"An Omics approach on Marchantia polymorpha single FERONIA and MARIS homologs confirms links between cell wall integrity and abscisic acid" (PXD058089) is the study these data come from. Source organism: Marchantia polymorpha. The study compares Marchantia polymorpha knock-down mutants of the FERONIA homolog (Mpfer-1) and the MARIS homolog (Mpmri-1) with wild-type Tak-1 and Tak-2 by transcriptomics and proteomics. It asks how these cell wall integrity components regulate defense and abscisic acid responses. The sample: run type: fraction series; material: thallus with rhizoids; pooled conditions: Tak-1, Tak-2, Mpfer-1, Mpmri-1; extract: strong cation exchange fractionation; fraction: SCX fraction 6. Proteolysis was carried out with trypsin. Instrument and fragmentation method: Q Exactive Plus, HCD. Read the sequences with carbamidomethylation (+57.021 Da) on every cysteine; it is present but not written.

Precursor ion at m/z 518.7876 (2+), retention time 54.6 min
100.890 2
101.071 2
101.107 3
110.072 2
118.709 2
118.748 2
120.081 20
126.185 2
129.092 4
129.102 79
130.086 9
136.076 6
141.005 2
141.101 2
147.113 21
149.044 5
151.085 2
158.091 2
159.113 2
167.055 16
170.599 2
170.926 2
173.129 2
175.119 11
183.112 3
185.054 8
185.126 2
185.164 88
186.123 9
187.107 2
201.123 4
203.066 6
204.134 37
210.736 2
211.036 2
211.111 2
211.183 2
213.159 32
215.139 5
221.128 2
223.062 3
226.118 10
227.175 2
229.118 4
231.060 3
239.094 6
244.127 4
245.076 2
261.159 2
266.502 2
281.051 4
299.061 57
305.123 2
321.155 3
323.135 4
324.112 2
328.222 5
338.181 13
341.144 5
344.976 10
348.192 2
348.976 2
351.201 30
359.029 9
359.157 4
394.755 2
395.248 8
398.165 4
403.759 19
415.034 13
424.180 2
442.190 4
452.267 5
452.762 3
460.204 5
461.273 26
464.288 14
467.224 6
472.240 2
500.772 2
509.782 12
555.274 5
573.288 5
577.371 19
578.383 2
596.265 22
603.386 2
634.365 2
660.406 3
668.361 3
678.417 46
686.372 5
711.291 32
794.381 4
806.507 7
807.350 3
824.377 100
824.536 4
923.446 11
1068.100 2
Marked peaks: 147.113 -> y1, 204.134 -> y2, 351.201 -> y3, 464.288 -> y4, 577.371 -> y5, 678.417 -> y6, 806.507 -> y7, 403.759 -> y7++, 461.273 -> y8++, 231.060 -> b2, 359.157 -> b3, 460.204 -> b4, 573.288 -> b5, 686.372 -> b6, 129.102 -> y1-H2O, 130.086 -> y1-NH3, 186.123 -> y2-H2O, 187.107 -> y2-NH3, 660.406 -> y6-H2O, 394.755 -> y7-H2O++, 395.248 -> y7-NH3++, 452.267 -> y8-H2O++, 452.762 -> y8-NH3++, 341.144 -> b3-H2O, 442.190 -> b4-H2O, 555.274 -> b5-H2O, 668.361 -> b6-H2O, 203.066 -> a2, 509.782 -> precursor-H2O++, 328.222 -> int TLL, 101.107 -> K immonium, 120.081 -> F immonium
Candidate peptides:
- DDKTLLFGK, high
Modified residues: none
Formula: C47H77N11O15
Precursor mass error: +0.6 ppm
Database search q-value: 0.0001
Protein match: Glyceraldehyde-3-phosphate dehydrogenase (AXG93_2557s1040, A0A176WTL8)
Residues: 76-84
Organism: Marchantia polymorpha
Neutral mass: 1035.561 Da
Residues the ladder does not order: none
Apparently also in the isolation window: LVLDEEYR/2 at m/z 518.77, with 175.119 -> y1, 213.159 -> b2, 338.181 -> y2, 467.224 -> y3, 596.265 -> y4, 711.291 -> y5, 824.377 -> y6, 923.446 -> y7